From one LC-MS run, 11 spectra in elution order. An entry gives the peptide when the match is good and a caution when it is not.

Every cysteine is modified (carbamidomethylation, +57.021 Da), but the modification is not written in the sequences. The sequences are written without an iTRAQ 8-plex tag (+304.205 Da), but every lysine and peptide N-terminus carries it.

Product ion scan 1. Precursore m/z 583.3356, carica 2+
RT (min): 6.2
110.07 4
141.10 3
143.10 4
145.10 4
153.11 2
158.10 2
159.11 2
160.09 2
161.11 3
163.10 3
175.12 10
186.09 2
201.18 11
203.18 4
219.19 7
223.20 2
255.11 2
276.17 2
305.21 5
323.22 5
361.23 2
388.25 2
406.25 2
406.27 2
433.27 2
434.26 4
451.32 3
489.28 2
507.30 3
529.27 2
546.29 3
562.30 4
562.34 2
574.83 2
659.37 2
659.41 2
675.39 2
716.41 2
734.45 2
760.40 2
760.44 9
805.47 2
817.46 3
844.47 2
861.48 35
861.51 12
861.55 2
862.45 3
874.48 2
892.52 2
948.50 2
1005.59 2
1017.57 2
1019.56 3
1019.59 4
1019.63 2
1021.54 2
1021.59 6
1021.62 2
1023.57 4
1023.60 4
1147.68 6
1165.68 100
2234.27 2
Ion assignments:
| m/z | ion |
|---|---|
| 158.10 | y1-NH3 |
| 175.12 | y1 |
| 305.21 | intact tag |
| 361.23 | y3 |
| 406.25 | b1 |
| 489.28 | b2-H2O |
| 507.30 | b2 |
| 529.27 | y5-NH3 |
| 546.29 | y5 |
| 574.83 | p-NH3 2+ |
| 659.37 | y6 |
| 716.41 | b4-H2O |
| 734.45 | b4 |
| 760.44 | y7 |
| 805.47 | b5 |
| 874.48 | b6-H2O |
| 892.52 | b6 |
| 1165.68 | p |
Leading candidate: TTINASVR
Confidence in the match: highly likely, 90%
Precursor mass error: -17.4 ppm

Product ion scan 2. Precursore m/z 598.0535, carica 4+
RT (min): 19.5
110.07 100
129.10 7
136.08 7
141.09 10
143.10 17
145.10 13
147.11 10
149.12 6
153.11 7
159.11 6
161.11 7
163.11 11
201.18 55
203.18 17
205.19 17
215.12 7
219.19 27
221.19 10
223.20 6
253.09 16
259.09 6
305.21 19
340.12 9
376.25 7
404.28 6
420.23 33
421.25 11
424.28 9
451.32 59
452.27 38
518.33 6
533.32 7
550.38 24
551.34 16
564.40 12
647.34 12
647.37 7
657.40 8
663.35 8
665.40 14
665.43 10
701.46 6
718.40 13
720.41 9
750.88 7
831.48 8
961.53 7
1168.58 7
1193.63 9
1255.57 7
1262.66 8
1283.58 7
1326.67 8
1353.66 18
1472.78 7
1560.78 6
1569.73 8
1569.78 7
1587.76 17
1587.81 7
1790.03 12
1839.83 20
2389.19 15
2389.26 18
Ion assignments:
| m/z | ion |
|---|---|
| 110.07 | H immonium |
| 305.21 | intact tag |
| 340.12 | int(SHD) |
| 424.28 | a1 |
| 451.32 | y1 |
| 452.27 | b1 |
| 533.32 | b2-H2O |
| 550.38 | y2 |
| 551.34 | b2 |
| 665.40 | y3 |
| 750.88 | b9 2+ |
| 1193.63 | b7 |
| 1353.66 | b8 |
| 1569.78 | b10-H2O |
| 1587.76 | b10 |
| 1839.83 | b12 |
| 2389.19 | p |
Leading candidate: FVIDREECFSHDVK
Confidence in the match: almost certain, 99%
Precursor mass error: -21.3 ppm

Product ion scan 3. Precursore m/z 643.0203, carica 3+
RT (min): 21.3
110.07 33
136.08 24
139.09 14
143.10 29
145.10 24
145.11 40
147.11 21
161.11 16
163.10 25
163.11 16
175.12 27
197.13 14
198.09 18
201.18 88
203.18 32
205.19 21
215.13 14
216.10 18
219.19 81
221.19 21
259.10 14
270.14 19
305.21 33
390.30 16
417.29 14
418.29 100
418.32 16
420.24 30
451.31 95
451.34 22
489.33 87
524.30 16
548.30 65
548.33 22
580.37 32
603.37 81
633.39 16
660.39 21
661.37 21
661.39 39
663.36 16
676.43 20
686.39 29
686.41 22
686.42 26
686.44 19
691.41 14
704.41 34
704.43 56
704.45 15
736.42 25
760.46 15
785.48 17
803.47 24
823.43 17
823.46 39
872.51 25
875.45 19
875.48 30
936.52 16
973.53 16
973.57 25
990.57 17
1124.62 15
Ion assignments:
| m/z | ion |
|---|---|
| 305.21 | intact tag |
| 390.30 | a1 |
| 418.29 | b1 |
| 451.31 | y1 |
| 489.33 | b2 |
| 580.37 | y2 |
| 603.37 | b3 |
| 676.43 | a4 |
| 686.41 | b4-H2O |
| 691.41 | y3-H2O |
| 704.43 | b4 |
| 785.48 | b5-H2O |
| 803.47 | b5 |
| 823.43 | y4 |
| 872.51 | b6-H2O |
| 936.52 | y5 |
| 973.57 | b7-H2O |
| 1124.62 | y7 |
Leading candidate: LANTVSTLNEEK
Confidence in the match: almost certain, 99%
Precursor mass error: -25.5 ppm

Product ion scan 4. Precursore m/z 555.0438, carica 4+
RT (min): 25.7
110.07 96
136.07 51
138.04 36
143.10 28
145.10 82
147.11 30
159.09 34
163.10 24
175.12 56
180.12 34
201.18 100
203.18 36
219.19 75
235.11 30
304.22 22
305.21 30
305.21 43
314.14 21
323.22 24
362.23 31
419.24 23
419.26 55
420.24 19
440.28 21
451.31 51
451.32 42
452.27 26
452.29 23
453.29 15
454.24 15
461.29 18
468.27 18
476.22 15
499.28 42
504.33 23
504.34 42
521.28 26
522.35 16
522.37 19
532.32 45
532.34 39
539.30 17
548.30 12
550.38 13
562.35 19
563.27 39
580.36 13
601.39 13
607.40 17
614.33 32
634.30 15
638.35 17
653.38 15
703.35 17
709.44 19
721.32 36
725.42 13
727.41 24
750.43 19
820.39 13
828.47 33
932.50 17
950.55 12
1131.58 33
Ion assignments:
| m/z | ion |
|---|---|
| 175.12 | y1 |
| 305.21 | intact tag |
| 362.23 | b1 |
| 419.26 | b2 |
| 499.28 | y4 |
| 504.34 | a3 |
| 532.34 | b3 |
| 548.30 | y10-H2O 2+ |
| 614.33 | y5 |
| 727.41 | y6 |
| 828.47 | y7 |
| 932.50 | b7 |
Leading candidate: GGLPTDSGDSVVTLDQVPR
Confidence in the match: almost certain, 99%
Precursor mass error: -5.9 ppm
Apparently also in the isolation window: FSPNTVHPTIVSASWDR [z=4] - y3 476.22, y5 634.30, y6 721.32, y7 820.39, y10 1131.58

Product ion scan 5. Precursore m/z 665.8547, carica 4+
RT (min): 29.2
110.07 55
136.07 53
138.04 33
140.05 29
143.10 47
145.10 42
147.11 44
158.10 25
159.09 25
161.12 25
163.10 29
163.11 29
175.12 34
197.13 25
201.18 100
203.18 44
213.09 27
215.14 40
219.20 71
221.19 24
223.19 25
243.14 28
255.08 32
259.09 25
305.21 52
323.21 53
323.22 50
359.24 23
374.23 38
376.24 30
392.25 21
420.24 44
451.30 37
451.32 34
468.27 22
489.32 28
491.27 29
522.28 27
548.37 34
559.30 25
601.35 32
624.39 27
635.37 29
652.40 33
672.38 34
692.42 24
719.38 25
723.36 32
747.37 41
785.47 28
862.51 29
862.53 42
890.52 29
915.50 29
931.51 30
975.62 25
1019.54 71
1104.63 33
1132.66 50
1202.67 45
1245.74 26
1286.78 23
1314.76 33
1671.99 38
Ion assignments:
| m/z | ion |
|---|---|
| 305.21 | intact tag |
| 451.32 | y1 |
| 548.37 | y2 |
| 559.30 | y8-NH3 2+ |
| 601.35 | b8 2+ |
| 692.42 | y4 |
| 1019.54 | b16-H2O 2+ |
| 1286.78 | a9 |
| 1314.76 | b9 |
Leading candidate: ERLEGAIQIPDAEELSGPK
Confidence in the match: highly likely, 90%
Precursor mass error: -28.0 ppm

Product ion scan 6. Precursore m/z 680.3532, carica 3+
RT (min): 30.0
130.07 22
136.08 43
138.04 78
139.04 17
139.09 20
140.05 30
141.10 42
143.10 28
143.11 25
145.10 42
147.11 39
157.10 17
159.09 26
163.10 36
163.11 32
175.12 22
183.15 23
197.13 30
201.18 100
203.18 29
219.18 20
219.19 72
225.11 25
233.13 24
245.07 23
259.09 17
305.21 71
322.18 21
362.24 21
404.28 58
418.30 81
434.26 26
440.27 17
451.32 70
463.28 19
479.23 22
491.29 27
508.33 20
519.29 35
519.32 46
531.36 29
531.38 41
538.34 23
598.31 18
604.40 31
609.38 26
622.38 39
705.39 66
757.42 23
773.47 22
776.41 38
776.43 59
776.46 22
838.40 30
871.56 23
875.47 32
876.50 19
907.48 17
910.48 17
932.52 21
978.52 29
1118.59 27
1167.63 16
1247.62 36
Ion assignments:
| m/z | ion |
|---|---|
| 159.09 | W immonium |
| 305.21 | intact tag |
| 404.28 | b1 |
| 451.32 | y1 |
| 622.38 | y4 |
| 705.39 | b3 |
| 776.43 | b4 |
| 932.52 | b6 |
| 1118.59 | b8 |
| 1247.62 | b9 |
Leading candidate: VDWAVGADELGGGGK
Confidence in the match: almost certain, 99%
Precursor mass error: -27.8 ppm

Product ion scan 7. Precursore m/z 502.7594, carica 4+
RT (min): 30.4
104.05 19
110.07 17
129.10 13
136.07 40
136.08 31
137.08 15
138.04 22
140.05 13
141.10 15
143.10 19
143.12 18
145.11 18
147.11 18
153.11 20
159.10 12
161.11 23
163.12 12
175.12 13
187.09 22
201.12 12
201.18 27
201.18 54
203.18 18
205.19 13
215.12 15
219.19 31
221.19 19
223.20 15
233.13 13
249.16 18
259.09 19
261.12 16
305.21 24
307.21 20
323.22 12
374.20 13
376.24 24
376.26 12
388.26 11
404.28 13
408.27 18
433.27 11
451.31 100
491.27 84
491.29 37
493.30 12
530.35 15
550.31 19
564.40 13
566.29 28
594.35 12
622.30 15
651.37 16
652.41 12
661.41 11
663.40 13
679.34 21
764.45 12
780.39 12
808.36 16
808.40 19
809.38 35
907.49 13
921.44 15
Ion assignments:
| m/z | ion |
|---|---|
| 104.05 | M immonium |
| 305.21 | intact tag |
| 376.26 | b1 |
| 451.31 | y1 |
| 491.27 | b2 |
| 564.40 | y2 |
| 622.30 | b3 |
| 661.41 | y3-NH3 |
| 679.34 | b4 |
| 780.39 | a5 |
| 808.40 | b5 |
| 907.49 | y5-NH3 |
| 921.44 | b6 |
Leading candidate: ADMGELYDMNLK
Confidence in the match: almost certain, 99%
Precursor mass error: -9.0 ppm

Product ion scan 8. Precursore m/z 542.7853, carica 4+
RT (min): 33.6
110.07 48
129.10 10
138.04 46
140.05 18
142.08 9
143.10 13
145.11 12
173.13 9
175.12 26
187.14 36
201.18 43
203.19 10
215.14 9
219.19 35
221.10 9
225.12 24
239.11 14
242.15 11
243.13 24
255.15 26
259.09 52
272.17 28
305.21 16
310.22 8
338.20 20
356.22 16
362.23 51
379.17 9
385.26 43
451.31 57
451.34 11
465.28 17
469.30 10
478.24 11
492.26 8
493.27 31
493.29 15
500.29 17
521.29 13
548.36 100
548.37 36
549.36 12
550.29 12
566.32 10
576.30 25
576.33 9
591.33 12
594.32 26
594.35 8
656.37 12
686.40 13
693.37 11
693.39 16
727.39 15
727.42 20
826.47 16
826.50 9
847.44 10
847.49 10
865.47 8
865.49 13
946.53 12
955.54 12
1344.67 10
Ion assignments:
| m/z | ion |
|---|---|
| 110.07 | H immonium |
| 305.21 | intact tag |
| 451.31 | y1 |
| 550.29 | y13 3+ |
| 591.33 | b3 |
Leading candidate: SQAMVLAASNSDHTK
Confidence in the match: about even, 60%
Other contenders: GMRAVYYALDDTGK (less likely, 5%)

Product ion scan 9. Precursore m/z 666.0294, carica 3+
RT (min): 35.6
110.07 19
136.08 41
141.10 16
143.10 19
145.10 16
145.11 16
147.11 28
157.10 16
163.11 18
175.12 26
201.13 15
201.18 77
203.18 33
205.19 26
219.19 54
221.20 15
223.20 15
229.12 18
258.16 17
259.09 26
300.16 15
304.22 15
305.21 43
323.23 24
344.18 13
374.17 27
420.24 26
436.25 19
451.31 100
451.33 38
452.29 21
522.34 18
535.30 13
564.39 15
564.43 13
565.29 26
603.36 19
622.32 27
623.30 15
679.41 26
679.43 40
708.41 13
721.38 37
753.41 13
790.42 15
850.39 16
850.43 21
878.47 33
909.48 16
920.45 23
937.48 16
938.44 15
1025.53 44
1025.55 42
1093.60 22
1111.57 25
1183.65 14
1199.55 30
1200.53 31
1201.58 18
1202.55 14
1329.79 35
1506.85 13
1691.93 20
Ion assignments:
| m/z | ion |
|---|---|
| 175.12 | y1 |
| 304.22 | y2 2+ |
| 305.21 | intact tag |
| 753.41 | y10 2+ |
| 790.42 | b4 |
| 1093.60 | y6 |
Leading candidate: WVAEIVEEEKR
Confidence in the match: highly likely, 90%
Precursor mass error: -29.4 ppm

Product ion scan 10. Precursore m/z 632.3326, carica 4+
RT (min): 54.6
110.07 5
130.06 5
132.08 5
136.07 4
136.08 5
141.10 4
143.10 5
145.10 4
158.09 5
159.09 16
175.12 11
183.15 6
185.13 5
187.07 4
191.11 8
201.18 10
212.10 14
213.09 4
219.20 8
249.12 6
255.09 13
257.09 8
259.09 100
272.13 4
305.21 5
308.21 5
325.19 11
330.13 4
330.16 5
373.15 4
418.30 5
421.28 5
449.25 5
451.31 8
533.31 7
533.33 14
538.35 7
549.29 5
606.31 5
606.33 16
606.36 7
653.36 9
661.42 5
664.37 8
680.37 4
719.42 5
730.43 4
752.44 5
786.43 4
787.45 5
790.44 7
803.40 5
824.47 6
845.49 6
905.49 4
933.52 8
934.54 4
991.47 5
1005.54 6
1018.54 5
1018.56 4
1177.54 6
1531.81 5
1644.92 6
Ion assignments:
| m/z | ion |
|---|---|
| 158.09 | y1-NH3 |
| 175.12 | y1 |
| 305.21 | intact tag |
| 421.28 | a2 |
| 449.25 | b2 |
| 661.42 | b4 |
| 803.40 | y6 |
| 824.47 | b5 |
| 933.52 | y16 2+ |
Leading candidate: GSVLYVSFGSLVPLEEEQIR
Confidence in the match: more likely than not, 80%

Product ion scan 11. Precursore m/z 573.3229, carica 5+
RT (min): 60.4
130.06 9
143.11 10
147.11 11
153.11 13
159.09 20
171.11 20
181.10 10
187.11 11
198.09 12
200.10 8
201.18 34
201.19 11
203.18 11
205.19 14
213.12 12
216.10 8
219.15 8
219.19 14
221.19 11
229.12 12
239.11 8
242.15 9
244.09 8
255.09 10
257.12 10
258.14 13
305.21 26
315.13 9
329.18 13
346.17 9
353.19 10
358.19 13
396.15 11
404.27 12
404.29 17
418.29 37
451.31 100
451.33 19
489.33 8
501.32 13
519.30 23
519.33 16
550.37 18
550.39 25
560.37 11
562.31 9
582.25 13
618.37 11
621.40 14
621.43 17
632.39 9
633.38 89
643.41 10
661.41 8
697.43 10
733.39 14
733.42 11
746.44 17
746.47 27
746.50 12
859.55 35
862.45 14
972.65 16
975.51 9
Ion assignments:
| m/z | ion |
|---|---|
| 200.10 | int(AAG) |
| 242.15 | int(GLA) |
| 244.09 | int(AGD) |
| 258.14 | int(SGL) |
| 305.21 | intact tag |
| 315.13 | int(DAAG) |
| 329.18 | int(TNI) |
| 418.29 | b1 |
| 451.31 | y1 |
| 489.33 | y7 2+ |
| 501.32 | b2-H2O |
| 519.33 | b2 |
| 550.39 | y2 |
| 621.43 | y3 |
| 633.38 | b3 |
| 746.47 | b4 |
| 859.55 | b5 |
| 972.65 | b6 |
Leading candidate: LTNIIIQQLDDAAGDVSGLAVK
Confidence in the match: highly likely, 90%
Precursor mass error: -18.9 ppm

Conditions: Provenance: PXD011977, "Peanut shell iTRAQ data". The sample comes from Arachis hypogaea. Recorded for this sample: run type: fraction series; material: shell; extract: high-pH reversed-phase peptide fraction; itraq channels: mixed treatment conditions. The proteins underwent trypsin digestion. The peptides were measured on TripleTOF 5600.